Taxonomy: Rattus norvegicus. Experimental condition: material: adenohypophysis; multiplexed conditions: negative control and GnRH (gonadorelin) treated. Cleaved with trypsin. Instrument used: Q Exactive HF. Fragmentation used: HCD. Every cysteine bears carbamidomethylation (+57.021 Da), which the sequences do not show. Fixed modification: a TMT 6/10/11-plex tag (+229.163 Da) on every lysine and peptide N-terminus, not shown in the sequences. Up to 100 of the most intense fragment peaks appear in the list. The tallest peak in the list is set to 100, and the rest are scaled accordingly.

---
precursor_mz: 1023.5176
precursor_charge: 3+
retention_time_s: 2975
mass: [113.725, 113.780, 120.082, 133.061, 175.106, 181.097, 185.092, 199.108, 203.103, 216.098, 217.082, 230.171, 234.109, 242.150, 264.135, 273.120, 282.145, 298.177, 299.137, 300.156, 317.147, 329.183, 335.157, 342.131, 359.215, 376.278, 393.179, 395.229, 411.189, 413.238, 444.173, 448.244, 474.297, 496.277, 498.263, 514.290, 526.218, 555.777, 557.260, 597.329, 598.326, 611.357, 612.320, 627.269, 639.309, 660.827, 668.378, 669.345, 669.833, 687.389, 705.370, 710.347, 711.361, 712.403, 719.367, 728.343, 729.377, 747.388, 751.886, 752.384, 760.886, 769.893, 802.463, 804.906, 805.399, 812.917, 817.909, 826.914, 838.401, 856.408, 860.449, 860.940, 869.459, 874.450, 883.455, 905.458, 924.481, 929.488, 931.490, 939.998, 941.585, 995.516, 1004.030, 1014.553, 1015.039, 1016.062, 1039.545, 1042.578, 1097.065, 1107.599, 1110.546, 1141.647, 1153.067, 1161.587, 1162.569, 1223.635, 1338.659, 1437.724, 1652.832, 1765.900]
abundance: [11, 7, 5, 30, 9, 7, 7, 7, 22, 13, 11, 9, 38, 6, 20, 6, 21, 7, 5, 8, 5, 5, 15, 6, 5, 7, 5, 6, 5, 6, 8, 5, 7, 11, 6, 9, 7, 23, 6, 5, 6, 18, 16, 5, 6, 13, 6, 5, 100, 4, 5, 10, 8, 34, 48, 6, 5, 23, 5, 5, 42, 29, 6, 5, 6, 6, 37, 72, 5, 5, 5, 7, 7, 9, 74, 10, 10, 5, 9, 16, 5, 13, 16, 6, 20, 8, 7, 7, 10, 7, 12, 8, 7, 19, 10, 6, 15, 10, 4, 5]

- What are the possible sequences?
  MIHTPDADLDVTNILQADEPTTLTTN (99%)

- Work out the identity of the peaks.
  133.061	y1
175.106	int(TT-CO)
181.097	int(TP-H2O)
185.092	int(TT-H2O)
199.108	int(TP)
203.103	int(TT)
216.098	y2-H2O
217.082	y2-NH3
230.171	whole tag
234.109	y2
242.150	int(LQ)
300.156	int(ADL)
317.147	y3-H2O
329.183	int(TNI)
335.157	y3
342.131	int(DEP)
413.238	int(PTTL)
444.173	int(QADE)
448.244	y4
474.297	b2
498.263	b7²⁺
514.290	int(PTTLT)
555.777	b8²⁺
611.357	b3
612.320	b9²⁺
660.827	b10-H2O²⁺
669.833	b10²⁺
712.403	b4
719.367	b11²⁺
729.377	y7-H2O
747.388	y7
760.886	b12-H2O²⁺
769.893	b12²⁺
817.909	b13-H2O²⁺
826.914	b13²⁺
874.450	b14-H2O²⁺
883.455	b14²⁺
924.481	b6
931.490	b15-NH3²⁺
939.998	b15²⁺
995.516	b7
1004.030	b16²⁺
1039.545	b17²⁺
1097.065	b18²⁺
1110.546	b8
1153.067	b19-NH3²⁺
1161.587	b19²⁺
1223.635	b9
1338.659	b10
1437.724	b11
1652.832	b13
1765.900	b14

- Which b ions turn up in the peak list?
  b2, b3, b4, b6, b7, b8, b9, b10, b11, b12, b13, b14, b15, b16, b17, b18 and b19.

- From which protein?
  Aminoacyl tRNA synthase complex-interacting multifunctional protein 2 (Aimp2, Q32PX2), residues 79 to 104.

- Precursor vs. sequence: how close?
  Computed m/z 1023.5147, giving +2.8 ppm error.